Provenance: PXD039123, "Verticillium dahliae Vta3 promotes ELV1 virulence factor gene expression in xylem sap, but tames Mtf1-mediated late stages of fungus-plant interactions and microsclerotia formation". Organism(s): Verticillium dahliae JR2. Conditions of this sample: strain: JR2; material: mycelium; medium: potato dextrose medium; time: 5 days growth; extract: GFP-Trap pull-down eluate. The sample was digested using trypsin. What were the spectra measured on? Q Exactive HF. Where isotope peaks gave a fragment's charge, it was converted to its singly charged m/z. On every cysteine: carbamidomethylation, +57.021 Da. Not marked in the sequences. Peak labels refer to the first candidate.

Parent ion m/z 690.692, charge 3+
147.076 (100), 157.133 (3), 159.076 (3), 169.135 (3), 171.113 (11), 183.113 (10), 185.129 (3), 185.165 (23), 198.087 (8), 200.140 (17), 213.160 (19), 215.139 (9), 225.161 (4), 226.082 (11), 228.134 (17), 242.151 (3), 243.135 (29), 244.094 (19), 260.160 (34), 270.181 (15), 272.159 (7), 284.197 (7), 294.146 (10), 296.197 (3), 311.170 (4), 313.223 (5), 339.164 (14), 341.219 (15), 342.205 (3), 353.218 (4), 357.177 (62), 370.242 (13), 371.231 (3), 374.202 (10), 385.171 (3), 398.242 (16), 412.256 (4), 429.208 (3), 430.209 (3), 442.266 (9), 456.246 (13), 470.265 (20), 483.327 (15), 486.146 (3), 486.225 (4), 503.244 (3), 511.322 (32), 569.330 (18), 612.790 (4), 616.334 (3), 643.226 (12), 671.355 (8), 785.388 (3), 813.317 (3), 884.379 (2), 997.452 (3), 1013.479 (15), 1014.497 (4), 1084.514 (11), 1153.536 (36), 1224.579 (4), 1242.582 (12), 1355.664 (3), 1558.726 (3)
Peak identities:
- y1, 147.08
- y2, 260.16
- y3, 374.20
- y4, 503.24
- y5, 616.33
- b2, 171.11
- b3, 270.18
- b4, 341.22
- b5, 398.24
- b6, 511.32
- b7, 671.36
- b8, 785.39
- b12, 1013.48
- b13, 1084.51
- b15, 1242.58
- b16, 1355.66
- y2-H2O, 242.15
- y2-NH3, 243.14
- y3-NH3, 357.18
- y4-NH3, 486.23
- b14-H2O, 1153.54
- b15-H2O, 1224.58
- a4, 313.22
- a5, 370.24
- a6, 483.33
- int(AL-CO), 157.13
- int(AS), 159.08
- int(AL), 185.13
- int(LV-CO), 185.17
- int(NL-CO), 200.14
- int(LV), 213.16
- int(EN-H2O), 226.08
- int(NL), 228.13
- int(EN), 244.09
- int(SAL), 272.16
- int(ALV), 284.20
- int(VIE), 342.21
- int(SALV), 371.23
- int(VIEN), 456.25
Leading candidate: IGVAGICNGGGGASALVIENLQ, very strong, 99%
Modifications: only the fixed ones
Calculated monoisotopic mass: 2069.0575 Da
Intensity explained: 79%
Bond coverage: 16 of 21
Taxon: Verticillium dahliae
Measured neutral mass: 2069.054 Da
Stretches of unproven order: I1-G2, S14-A15